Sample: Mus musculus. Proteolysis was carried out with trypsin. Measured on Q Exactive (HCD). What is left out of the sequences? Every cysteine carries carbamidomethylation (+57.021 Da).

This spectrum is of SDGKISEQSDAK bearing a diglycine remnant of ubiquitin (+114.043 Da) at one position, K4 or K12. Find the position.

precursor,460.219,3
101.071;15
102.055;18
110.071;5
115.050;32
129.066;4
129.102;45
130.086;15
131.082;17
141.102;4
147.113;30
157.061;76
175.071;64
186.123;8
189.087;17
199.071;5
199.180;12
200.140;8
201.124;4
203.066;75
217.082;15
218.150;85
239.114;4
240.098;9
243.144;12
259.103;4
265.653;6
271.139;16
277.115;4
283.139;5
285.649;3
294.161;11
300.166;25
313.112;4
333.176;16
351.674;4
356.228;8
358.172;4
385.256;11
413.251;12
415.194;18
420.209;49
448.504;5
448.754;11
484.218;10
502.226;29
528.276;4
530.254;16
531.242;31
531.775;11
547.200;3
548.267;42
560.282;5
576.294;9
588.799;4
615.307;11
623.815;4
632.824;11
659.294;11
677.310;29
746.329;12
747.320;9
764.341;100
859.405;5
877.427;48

y2 at 218.150, y4 at 420.209 and y7 at 764.341 can be explained by K4 but not by K12. Position of the modification: K4. Written out: SDGK[GG]ISEQSDAK.

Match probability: 0.99
What each peak is:
* 147.113 = y1 +K
* 218.150 = y2 +A
* 333.176 = y3 +D
* 420.209 = y4 +S
* 548.267 = y5 +Q
* 677.310 = y6 +E
* 764.341 = y7 +S
* 877.427 = y8 +I
* 560.282 = y9²⁺ +K[GG]
* 588.799 = y10²⁺ +G
* 203.066 = b2 +SD
* 502.226 = b4 +GK[GG]
* 615.307 = b5 +I
* 351.674 = b6²⁺ +S
* 129.102 = y1-H2O
* 130.086 = y1-NH3
* 200.140 = y2-H2O
* 201.124 = y2-NH3
* 530.254 = y5-H2O
* 531.242 = y5-NH3
* 659.294 = y6-H2O
* 746.329 = y7-H2O
* 747.320 = y7-NH3
* 484.218 = b4-H2O
* 175.071 = a2
* 189.087 = int SE-CO
* 199.071 = int SE-H2O
* 217.082 = int SE
* 300.166 = int GK[GG]
* 356.228 = int K[GG]I
* 413.251 = int GK[GG]I
* 415.194 = int DGK[GG]
* 528.276 = int DGK[GG]I
* 101.071 = Imm-Q
* 102.055 = Imm-E